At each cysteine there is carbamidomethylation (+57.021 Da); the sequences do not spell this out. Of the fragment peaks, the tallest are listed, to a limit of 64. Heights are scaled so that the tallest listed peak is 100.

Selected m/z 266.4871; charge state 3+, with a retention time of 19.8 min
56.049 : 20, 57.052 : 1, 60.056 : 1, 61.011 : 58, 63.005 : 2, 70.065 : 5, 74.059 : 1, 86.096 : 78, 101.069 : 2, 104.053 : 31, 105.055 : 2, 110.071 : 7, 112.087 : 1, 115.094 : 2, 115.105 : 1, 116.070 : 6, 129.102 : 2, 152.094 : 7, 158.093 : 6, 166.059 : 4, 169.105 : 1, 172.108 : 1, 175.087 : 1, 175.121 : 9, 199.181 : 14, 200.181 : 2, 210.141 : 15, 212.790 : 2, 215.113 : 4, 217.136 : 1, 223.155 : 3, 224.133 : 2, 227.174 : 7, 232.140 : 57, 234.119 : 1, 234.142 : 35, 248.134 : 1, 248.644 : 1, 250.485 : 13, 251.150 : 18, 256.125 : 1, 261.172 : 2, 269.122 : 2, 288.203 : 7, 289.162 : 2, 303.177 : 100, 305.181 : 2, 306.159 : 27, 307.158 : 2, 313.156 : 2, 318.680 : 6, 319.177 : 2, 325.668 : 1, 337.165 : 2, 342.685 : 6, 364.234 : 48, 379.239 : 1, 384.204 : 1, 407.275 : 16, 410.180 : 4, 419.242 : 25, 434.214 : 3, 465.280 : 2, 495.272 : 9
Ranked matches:
- LHIMAGR, 99%
Mods: none; Error: +2.1 ppm; Neutral mass: 796.439 Da
Peaks accounted for:
* 86.096 = L/I immonium
* 104.053 = M immonium
* 105.055 = M immonium iso1
* 110.071 = H immonium
* 112.087 = R-17 immonium
* 152.094 = y3(2+)
* 158.093 = y1-17
* 175.121 = y1
* 215.113 = y2-17
* 223.155 = a2
* 232.140 = y2
* 251.150 = b2
* 303.177 = y3
* 342.685 = y6(2+)
* 364.234 = b3
* 434.214 = y4
* 495.272 = b4

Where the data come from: Material from Homo sapiens was analysed. Sample conditions: material: kidney explant tissue (formalin-fixed paraffin-embedded); clinical group: non-diabetic control. The digest was prepared with trypsin. The mass spectrometer used was 6550 iFunnel Q-TOF LC/MS, with CID as the fragmentation method.